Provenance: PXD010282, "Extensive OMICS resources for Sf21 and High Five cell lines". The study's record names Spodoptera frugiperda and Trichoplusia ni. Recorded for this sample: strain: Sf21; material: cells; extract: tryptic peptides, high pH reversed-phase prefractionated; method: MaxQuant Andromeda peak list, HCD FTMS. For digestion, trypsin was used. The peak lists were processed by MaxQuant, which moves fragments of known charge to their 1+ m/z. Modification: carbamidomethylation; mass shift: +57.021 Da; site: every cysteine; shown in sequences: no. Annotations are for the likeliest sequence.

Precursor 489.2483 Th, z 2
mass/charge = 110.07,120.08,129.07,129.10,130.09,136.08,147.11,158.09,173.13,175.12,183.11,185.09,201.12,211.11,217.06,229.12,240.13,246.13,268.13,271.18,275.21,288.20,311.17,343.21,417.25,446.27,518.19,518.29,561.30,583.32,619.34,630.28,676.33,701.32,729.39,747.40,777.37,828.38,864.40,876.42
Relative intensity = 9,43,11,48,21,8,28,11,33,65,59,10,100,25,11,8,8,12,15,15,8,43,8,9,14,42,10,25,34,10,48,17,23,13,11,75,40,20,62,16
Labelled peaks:
y1 +R: 175.12
y2 +I: 288.20
y4 +SA: 446.27
y5 +D: 561.30
y6 +D: 676.33
y7 +T: 777.37
y8 +S: 864.40
b2 +IS: 201.12
y1-NH3: 158.09
y2-NH3: 271.18
b2-H2O: 183.11
a2: 173.13
Interpretation: ISTDDSAIR
Reliability: almost certain, 99%
Elemental formula: C39H68N12O17 | Monoisotopic mass: 976.4825 Da | Precursor error: -0.5 ppm | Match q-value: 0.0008 | Residues whose order the peaks leave open: S6-A7